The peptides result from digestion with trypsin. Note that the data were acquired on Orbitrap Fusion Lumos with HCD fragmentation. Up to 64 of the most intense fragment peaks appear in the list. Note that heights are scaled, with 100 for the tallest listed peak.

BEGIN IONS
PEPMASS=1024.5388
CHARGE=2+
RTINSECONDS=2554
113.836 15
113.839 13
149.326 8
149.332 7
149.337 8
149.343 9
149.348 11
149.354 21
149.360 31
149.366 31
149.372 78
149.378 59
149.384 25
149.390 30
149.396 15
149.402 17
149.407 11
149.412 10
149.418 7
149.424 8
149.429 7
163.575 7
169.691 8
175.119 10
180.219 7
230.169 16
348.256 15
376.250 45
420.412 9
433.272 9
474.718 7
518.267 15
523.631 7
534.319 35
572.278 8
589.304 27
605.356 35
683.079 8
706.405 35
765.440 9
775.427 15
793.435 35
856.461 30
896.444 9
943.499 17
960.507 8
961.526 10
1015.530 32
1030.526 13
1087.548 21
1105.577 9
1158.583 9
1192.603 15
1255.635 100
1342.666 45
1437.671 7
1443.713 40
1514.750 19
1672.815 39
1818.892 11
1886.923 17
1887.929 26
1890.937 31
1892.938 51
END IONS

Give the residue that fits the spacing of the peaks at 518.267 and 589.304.
The gap is 71.037, which matches alanine (A), residue mass 71.037.

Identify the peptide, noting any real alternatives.
[TMTpro]-AGTATSPAGSSPAVAGGTQR (prob. 99%)

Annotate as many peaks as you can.
y14	1255.635
y15	1342.666
b1	376.250
y16	1443.713
y19	1672.815
b4	605.356
b5	706.405
b3	534.319
b6	793.435
precursor-H2O++	1015.530
y9	856.461
y6	589.304
y12	1087.548
y17	1514.750
y10	943.499
b6-H2O	775.427
a1	348.256
y5	518.267
b11	1192.603
y11	1030.526
b8	961.526
y1	175.119
b2	433.272
b10	1105.577
y13	1158.583
a6	765.440
y6-NH3	572.278

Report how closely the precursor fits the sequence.
Referenced to the computed m/z of 1024.5382, the error is +0.6 ppm.

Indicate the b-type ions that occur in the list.
b1, b2, b3, b4, b5, b6, b8, b10 and b11.

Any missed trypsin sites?
None present.

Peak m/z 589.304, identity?
m/z 589.304 is y6: the last 6 residues (AGGTQR), charge 1+.